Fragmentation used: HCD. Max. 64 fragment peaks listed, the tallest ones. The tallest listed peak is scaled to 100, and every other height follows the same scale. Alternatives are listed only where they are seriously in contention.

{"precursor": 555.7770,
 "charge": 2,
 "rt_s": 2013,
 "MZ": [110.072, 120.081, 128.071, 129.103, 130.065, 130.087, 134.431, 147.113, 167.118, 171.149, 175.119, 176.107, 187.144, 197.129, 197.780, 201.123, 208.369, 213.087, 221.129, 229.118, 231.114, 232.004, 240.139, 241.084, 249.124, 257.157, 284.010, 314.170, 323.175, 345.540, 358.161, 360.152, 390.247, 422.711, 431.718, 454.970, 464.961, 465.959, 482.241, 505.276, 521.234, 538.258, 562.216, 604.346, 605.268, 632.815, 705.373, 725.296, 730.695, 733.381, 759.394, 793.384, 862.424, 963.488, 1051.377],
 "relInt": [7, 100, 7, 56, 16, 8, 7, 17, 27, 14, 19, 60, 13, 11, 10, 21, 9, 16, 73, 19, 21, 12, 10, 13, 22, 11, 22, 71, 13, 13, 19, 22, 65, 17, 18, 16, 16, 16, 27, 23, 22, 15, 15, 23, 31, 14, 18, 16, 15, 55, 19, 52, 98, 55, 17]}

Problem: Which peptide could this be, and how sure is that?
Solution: FTEEVDSRK (confidence 99%)

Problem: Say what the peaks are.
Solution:
  120.081 imm(F)
  862.424 y7
  221.129 a2
  390.247 y3
  129.103 y1-H2O
  963.488 y8
  733.381 y6
  482.241 y8++
  604.346 y5
  505.276 y4
  249.124 b2
  360.152 b3-H2O
  201.123 int EV-CO
  231.114 b2-H2O
  358.161 int EEV
  229.118 int EV
  431.718 y7++
  422.711 y7-H2O++
  147.113 y1
  130.087 y1-NH3

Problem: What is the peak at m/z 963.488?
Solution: The peak at m/z 963.488 is y8: the last 8 residues (TEEVDSRK), charge 1+.